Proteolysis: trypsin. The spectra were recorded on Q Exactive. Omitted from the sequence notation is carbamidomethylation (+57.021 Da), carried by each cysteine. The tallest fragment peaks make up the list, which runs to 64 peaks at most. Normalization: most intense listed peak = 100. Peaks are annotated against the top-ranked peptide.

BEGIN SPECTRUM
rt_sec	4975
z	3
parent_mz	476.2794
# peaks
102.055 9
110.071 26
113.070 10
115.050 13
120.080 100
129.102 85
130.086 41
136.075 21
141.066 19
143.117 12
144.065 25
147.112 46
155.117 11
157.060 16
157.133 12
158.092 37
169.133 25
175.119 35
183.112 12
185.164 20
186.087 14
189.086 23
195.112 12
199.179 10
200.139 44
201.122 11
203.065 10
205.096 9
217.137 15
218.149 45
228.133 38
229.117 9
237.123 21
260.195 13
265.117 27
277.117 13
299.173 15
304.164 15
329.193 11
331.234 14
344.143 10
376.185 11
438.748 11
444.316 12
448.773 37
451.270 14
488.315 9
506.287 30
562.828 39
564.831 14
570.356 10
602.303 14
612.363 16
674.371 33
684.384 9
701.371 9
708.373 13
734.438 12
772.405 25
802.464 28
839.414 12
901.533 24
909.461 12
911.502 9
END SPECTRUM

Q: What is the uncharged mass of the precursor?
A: 1425.816 Da [(m/z − 1.00728) × 3].

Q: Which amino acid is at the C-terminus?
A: Lysine (K).

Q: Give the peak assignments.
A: 147.112 = y1, 218.149 = y2, 331.234 = y3, 444.316 = y4, 674.371 = y6, 802.464 = y7, 901.533 = y8, 451.270 = y8^2+, 564.831 = y10^2+, 186.087 = b2, 299.173 = b3, 129.102 = y1-H2O, 130.086 = y1-NH3, 200.139 = y2-H2O, 201.122 = y2-NH3, 158.092 = a2, 344.143 = internal DDL

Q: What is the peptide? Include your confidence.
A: NALNIVKDDLIAK (prob. 0.99)